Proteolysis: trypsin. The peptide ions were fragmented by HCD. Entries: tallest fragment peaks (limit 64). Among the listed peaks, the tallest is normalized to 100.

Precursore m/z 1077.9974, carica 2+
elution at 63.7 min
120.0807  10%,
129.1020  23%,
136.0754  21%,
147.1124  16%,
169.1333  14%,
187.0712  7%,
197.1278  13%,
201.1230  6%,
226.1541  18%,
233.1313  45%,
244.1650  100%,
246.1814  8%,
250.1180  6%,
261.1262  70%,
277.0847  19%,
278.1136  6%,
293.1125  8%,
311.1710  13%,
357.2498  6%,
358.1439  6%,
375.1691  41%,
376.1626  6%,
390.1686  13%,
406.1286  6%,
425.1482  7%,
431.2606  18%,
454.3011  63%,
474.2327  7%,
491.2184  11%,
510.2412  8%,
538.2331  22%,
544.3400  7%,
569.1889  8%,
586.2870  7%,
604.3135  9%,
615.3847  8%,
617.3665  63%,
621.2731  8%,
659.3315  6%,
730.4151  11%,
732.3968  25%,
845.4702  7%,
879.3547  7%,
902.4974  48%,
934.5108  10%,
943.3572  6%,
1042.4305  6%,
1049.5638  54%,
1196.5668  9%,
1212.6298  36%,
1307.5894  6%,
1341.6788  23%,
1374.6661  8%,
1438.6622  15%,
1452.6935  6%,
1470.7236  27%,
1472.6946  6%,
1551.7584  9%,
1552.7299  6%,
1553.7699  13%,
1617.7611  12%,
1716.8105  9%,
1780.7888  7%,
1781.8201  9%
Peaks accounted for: 147.1124: y1 +K, 244.1650: y2 +P, 357.2498: y3 +L, 454.3011: y4 +P, 617.3665: y5 +Y, 732.3968: y6 +D, 845.4702: y7 +I, 902.4974: y8 +G, 1049.5638: y9 +F, 1212.6298: y10 +Y, 1341.6788: y11 +E, 1470.7236: y12 +E, 1617.7611: y13 +M[Oxidation], 1780.7888: y14 +Y, 261.1262: b2 +M[Oxidation]L, 375.1691: b3 +N, 538.2331: b4 +Y, 943.3572: b7 +M[Oxidation]EE, 129.1020: y1-H2O, 226.1541: y2-H2O, 1452.6935: y12-H2O, 1716.8105: y14-CH4SO, 197.1278: b2-CH4SO, 311.1710: b3-CH4SO, 358.1439: b3-NH3, 474.2327: b4-CH4SO, 621.2731: b5-CH4SO, 879.3547: b7-CH4SO, 233.1313: a2, 510.2412: a4, 250.1180: NY-CO internal, 277.0847: M[Oxidation]E internal, 278.1136: NY internal, 293.1125: EY internal, 406.1286: M[Oxidation]EE internal, 425.1482: NYM[Oxidation] internal, 569.1889: YM[Oxidation]EE internal, 120.0807: immonium F, 136.0754: immonium Y
Shortlist:
1) M[Oxidation]LNYM[Oxidation]EEYFGIDYPLPK, 0.99
Mods: oxidation on M1 and oxidation on M5 | Monoisotopic mass: 2153.9690 Da | Precursor error: +5.2 ppm | Share of listed intensity explained: 79% | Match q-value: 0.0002 | Precursor neutral mass: 2153.980 Da